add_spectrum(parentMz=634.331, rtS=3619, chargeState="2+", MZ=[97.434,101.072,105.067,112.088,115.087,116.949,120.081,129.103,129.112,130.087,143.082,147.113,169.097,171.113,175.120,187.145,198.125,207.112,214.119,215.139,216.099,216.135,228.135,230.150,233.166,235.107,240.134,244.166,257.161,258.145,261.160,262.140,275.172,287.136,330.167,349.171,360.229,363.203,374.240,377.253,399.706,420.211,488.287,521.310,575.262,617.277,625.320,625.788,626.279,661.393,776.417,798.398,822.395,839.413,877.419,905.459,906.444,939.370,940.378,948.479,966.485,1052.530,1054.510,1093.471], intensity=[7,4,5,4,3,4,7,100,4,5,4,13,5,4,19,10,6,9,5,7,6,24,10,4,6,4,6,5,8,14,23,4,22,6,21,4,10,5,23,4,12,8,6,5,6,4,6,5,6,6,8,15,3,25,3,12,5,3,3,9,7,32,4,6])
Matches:
  SKFEDLAKSDK (secure, 99%)
Mods: none | Elemental formula: C55H90N14O20 | Monoisotopic mass: 1266.6456 Da | Share of listed intensity explained: 37% | Bonds covered: 7 of 10 | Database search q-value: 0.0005 | Organism: Mus musculus | Neutral mass: 1266.647 Da
Matched peaks:
mz,ion
147.11,y1 +K
262.14,y2 +D
349.17,y3 +S
661.39,y6 +LAK
776.42,y7 +D
905.46,y8 +E
1052.53,y9 +F
216.14,b2 +SK
363.20,b3 +F
129.10,y1-H2O
130.09,y1-NH3
198.13,b2-H2O
625.32,parent-H2O++
120.08,imm F

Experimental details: Sample from Mus musculus. The protein sample was treated with trypsin for digestion. Measured on Q Exactive Plus (HCD).